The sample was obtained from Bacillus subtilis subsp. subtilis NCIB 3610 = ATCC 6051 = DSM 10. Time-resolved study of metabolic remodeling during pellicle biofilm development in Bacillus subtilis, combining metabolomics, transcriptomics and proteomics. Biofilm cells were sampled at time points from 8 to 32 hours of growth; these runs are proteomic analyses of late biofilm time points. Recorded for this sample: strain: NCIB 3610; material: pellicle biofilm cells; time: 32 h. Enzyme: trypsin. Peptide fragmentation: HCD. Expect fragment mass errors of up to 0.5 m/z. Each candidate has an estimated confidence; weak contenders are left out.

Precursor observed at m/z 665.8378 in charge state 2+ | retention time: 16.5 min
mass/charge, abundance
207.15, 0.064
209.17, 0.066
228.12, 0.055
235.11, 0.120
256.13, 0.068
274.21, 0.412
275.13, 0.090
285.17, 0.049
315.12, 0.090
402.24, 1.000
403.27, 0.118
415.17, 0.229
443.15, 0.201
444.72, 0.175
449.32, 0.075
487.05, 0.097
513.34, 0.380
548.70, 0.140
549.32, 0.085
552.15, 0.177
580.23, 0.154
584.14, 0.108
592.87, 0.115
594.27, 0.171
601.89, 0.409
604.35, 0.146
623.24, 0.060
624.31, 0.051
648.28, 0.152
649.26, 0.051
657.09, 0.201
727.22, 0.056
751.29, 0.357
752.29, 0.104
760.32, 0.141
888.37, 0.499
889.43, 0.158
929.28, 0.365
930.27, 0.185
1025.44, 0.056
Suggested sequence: YAAHHFSDVRK (prob. 99%)
Modifications: none | Molecular formula: C60H87N19O16 | Precursor mass error: +2.4 ppm | Explained intensity: 67% | Bonds covered: 7 of 10 | From protein: Uncharacterized methyltransferase YcgJ (ycgJ, O31474)
Marked peaks: 207.15 [a2], 235.11 [b2], 285.17 [y2-H2O], 402.24 [y3], 403.27 [y3+i], 415.17 [a4], 443.15 [b4], 444.72 [y7^2], 513.34 [y8^2], 548.70 [y9^2], 580.23 [b5], 592.87 [b10^2], 604.35 [y5], 657.09 [parent-H2O^2], 727.22 [b6], 751.29 [y6], 752.29 [y6+i], 888.37 [y7], 889.43 [y7+i], 929.28 [b8], 930.27 [b8+i], 1025.44 [y8]